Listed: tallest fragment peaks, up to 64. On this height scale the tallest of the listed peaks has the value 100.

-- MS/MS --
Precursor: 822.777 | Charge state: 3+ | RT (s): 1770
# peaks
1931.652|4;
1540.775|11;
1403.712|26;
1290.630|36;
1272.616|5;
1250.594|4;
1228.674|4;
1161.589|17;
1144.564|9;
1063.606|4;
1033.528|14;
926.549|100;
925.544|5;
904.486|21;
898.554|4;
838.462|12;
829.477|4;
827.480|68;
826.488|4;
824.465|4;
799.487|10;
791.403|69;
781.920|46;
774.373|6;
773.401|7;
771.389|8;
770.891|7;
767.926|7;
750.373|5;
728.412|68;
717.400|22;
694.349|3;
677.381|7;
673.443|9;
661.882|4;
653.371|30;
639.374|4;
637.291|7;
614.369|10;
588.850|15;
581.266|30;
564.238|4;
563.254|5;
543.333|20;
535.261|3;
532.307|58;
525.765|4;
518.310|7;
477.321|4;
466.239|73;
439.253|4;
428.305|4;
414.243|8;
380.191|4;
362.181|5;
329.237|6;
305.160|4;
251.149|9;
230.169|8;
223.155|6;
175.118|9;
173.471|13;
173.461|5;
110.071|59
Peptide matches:
#1 [TMT6plex]-VVDANVVHLEQEIPLN[Deamidated]GSFR	almost certain, 99%
Monoisotopic mass: 2465.3117 Da
Cleavages seen: 17 of 19
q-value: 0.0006
Taxon: Chaetomium thermophilum
Neutral mass: 2465.309 Da
Labelled peaks: 175.118 y1 | 466.239 y4 | 581.266 y5 | 694.349 y6 | 791.403 y7 | 904.486 y8 | 1033.528 y9 | 1161.589 y10 | 1290.630 y11 | 1403.712 y12 | 1540.775 y13 | 770.891 y13^2 | 329.237 b1 | 428.305 b2 | 543.333 b3 | 614.369 b4 | 728.412 b5 | 827.480 b6 | 926.549 b7 | 1063.606 b8 | 532.307 b8^2 | 588.850 b9^2 | 653.371 b10^2 | 717.400 b11^2 | 781.920 b12^2 | 838.462 b13^2 | 305.160 y2-NH3 | 563.254 y5-H2O | 564.238 y5-NH3 | 774.373 y7-NH3 | 1144.564 y10-NH3 | 1272.616 y11-H2O | 799.487 a6 | 898.554 a7 | 223.155 HL-CO internal | 251.149 HL internal | 362.181 HLE-H2O internal | 380.191 HLE internal | 439.253 IPLN[Deamidated] internal | 110.071 imm(H) | 230.169 intact tag | 771.389 y13^2+i

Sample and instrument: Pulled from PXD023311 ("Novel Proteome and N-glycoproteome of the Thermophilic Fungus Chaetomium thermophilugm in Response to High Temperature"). The sample material stems from Thermochaetoides thermophila. Conditions of this sample: strain: CGMCC 3.17990; material: mycelium; medium: CCM medium; time: 3 days growth; temperature: 30, 50 and 55 °C mixed in one TMT set; fraction: 13. Peptides were produced with trypsin as the protease. The instrument was Q Exactive Plus, and the fragmentation method was HCD.